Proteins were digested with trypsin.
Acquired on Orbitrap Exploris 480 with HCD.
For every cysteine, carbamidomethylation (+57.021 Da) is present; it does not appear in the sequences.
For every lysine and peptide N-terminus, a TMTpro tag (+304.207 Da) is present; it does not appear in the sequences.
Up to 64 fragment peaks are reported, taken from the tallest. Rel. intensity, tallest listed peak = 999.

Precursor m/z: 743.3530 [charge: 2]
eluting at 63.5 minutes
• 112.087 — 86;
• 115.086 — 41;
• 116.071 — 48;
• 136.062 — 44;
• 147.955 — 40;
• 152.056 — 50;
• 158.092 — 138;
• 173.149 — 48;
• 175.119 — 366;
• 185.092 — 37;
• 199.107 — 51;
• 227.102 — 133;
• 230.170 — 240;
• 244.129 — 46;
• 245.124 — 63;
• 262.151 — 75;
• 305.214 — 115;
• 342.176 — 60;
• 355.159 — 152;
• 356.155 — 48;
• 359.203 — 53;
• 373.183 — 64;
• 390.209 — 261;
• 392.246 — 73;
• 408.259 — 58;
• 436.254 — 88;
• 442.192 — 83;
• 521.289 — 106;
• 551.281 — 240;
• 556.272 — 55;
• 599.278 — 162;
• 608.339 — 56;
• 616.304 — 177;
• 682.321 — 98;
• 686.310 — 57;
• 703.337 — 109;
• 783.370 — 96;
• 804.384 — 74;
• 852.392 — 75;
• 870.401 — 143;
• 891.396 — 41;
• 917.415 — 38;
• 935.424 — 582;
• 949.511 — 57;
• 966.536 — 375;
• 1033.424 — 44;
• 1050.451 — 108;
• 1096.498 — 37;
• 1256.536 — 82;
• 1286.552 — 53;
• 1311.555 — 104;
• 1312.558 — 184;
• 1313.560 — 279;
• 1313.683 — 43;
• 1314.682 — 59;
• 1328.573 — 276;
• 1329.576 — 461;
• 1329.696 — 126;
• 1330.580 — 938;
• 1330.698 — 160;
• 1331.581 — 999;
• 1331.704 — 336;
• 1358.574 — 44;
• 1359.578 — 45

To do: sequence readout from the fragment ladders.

The precursor, m/z 743.3530 with charge state 2+, has neutral mass 1484.691 Da.

Start at 19.018 (water plus a proton) and follow the y series from the C-terminus:
y1 175.119: +156.101 = R
y2 262.151: +87.032 = S
y3 390.209: +128.058 = Q
y5 616.304: +226.095 = possibly E + P (order not shown)
y6 703.337: +87.033 = S
y7 804.384: +101.047 = T
y8 935.424: +131.040 = M
y9 1050.451: +115.027 = D
Remainder from the last y ion to MH+: 435.25 = M with the terminal +304.21

Here is the b series, read from the N-terminus and starting from a proton (1.007):
b1 436.254: +435.247 = M with the terminal +304.21
b2 551.281: +115.027 = D
b3 682.321: +131.040 = M
b4 783.370: +101.049 = T
b5 870.401: +87.031 = S
b7 1096.498: +226.097 = possibly E + P (order not shown)
Delta (MH+ - H2O - last b): 371.19 = an unassigned stretch

Together the steps give MDMTS[226.097 Da]QSR, with each open stretch written as its mass.

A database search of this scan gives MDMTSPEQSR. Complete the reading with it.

The gap of 226.097 is PE, calculated 226.095.
Total: 1484.692 Da calculated, 1484.691 Da from the precursor.

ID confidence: very high, 99%
What each peak is: imm R-NH3 = 112.087 | y1-NH3 = 158.092 | y1 = 175.119 | y2-NH3 = 245.124 | y2 = 262.151 | cleaved tag = 305.214 | PEQ internal = 355.159 | y3-NH3 = 373.183 | y3 = 390.209 | a1 = 408.259 | b1 = 436.254 | SPEQ internal = 442.192 | b2 = 551.281 | y5-NH3 = 599.278 | y5 = 616.304 | b3 = 682.321 | y6-NH3 = 686.310 | y6 = 703.337 | b4 = 783.370 | y7 = 804.384 | b5-H2O = 852.392 | b5 = 870.401 | y8-H2O = 917.415 | y8 = 935.424 | y9-NH3 = 1033.424 | y9 = 1050.451 | b7 = 1096.498